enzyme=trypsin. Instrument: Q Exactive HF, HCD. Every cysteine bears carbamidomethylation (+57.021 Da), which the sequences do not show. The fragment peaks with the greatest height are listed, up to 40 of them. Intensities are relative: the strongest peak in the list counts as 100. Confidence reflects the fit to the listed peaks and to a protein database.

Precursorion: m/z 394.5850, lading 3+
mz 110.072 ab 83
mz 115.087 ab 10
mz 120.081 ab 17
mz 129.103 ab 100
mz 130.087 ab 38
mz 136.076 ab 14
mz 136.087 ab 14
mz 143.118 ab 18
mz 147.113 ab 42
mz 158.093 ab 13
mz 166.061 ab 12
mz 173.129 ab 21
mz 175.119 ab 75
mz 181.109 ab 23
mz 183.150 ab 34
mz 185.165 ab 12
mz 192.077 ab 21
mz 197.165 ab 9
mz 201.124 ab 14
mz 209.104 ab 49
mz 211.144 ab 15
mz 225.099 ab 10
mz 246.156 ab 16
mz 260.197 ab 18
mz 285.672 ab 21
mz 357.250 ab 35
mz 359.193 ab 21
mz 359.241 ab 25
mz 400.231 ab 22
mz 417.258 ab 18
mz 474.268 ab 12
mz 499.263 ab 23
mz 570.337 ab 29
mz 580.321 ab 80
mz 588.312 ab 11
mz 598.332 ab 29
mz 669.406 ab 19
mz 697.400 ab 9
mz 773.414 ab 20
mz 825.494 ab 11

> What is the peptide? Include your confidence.
GIRDGVVKPLK
Confidence: 99%

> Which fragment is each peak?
{"129.103": "y1-H2O+", "130.087": "y1-NH3+", "143.118": "a2+", "147.113": "y1+", "260.197": "y2+", "357.250": "y3+", "499.263": "b5+", "570.337": "a6+", "580.321": "b6-H2O+", "598.332": "b6+", "669.406": "a7+", "697.400": "b7+", "825.494": "b8+"}

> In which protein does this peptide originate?
Fatty acid synthase (Fasn, P19096), residues 1810 to 1820.